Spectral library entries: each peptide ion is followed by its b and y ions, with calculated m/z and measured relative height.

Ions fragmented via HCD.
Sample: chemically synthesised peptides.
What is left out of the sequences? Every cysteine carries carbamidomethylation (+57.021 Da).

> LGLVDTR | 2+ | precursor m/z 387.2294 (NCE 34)
171.113,"208"[b2+] 175.119,"999"[y1+] 276.167,"903"[y2+] 284.197,"26"[b3+] 302.177,"14"[y5++]
383.265,"14"[b4+] 391.194,"120"[y3+] 490.262,"157"[y4+] 498.292,"22"[b5+] 603.346,"121"[y5+]
660.367,"395"[y6+]

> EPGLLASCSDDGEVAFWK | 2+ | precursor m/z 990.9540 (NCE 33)
147.113,"558"[y1+] 227.103,"108"[b2+] 284.124,"190"[b3+] 333.192,"735"[y2+] 397.208,"207"[b4+]
480.261,"709"[y3+] 551.298,"820"[y4+] 581.329,"148"[b6+] 650.366,"219"[y5+] 836.430,"579"[y7+]
951.457,"361"[y8+] 1066.484,"249"[y9+] 1153.516,"370"[y10+] 1313.547,"270"[y11+] 1400.579,"944"[y12+]
1471.616,"999"[y13+] 1584.700,"423"[y14+]

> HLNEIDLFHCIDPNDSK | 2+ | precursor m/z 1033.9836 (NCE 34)
147.113,"86"[y1+] 234.145,"160"[y2+] 251.150,"542"[b2+] 349.172,"89"[y3+] 365.193,"58"[b3+]
463.215,"87"[y4+] 494.236,"187"[b4+] 543.238,"77"[y9++] 560.267,"999"[y5+] 607.320,"103"[b5+]
675.294,"142"[y6+] 722.347,"175"[b6+] 754.354,"58"[b12++] 788.378,"42"[y7+] 835.431,"136"[b7+]
948.409,"97"[y8+] 965.454,"45"[y16++] 982.499,"128"[b8+] 1085.468,"107"[y9+] 1119.558,"95"[b9+]
1232.536,"54"[y10+] 1279.589,"60"[b10+] 1345.620,"54"[y11+] 1392.673,"49"[b11+] 1460.647,"59"[y12+]
1507.700,"250"[b12+] 1816.817,"56"[y15+]

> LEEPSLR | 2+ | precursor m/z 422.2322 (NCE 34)
175.119,"321"[y1+] 236.648,"78"[y4++] 243.134,"305"[b2+] 288.203,"89"[y2+] 372.177,"5"[b3+]
375.235,"119"[y3+] 472.288,"999"[y4+] 601.330,"451"[y5+] 730.373,"347"[y6+]

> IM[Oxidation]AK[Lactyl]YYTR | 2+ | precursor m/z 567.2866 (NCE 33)
175.119,"112"[y1+] 261.127,"143"[b2+] 276.167,"63"[y2+] 332.164,"47"[b3+] 401.708,"10"[y5++]
439.230,"113"[y3+] 510.745,"38"[y7++] 532.280,"8"[b4+] 602.293,"297"[y4+] 802.409,"242"[y5+]
873.446,"999"[y6+] 1020.482,"127"[y7+]

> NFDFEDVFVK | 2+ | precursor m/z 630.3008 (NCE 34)
147.113,"404"[y1+] 246.181,"389"[y2+] 262.119,"524"[b2+] 377.146,"243"[b3+] 393.250,"727"[y3+]
492.318,"372"[y4+] 573.279,"24"[y9++] 607.345,"363"[y5+] 736.388,"379"[y6+] 883.456,"671"[y7+]
998.483,"999"[y8+] 1145.551,"62"[y9+]

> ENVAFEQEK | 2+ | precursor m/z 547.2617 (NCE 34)
147.113,"355"[y1+] 244.093,"569"[b2+] 276.155,"183"[y2+] 340.666,"35"[y5++] 343.161,"104"[b3+]
404.214,"202"[y3+] 414.198,"35"[b4+] 533.257,"390"[y4+] 680.325,"931"[y5+] 751.362,"999"[y6+]
850.430,"298"[y7+] 964.473,"63"[y8+]

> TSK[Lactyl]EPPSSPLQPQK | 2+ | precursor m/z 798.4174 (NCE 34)
147.113,"50"[y1+] 275.171,"27"[y2+] 372.224,"323"[y3+] 389.203,"162"[b3+] 491.272,"61"[y9++]
500.283,"33"[y4+] 518.246,"92"[b4+] 539.798,"366"[y10++] 710.420,"121"[y6+] 797.452,"57"[y7+]
884.484,"70"[y8+] 981.536,"183"[y9+] 1078.589,"999"[y10+] 1207.632,"98"[y11+]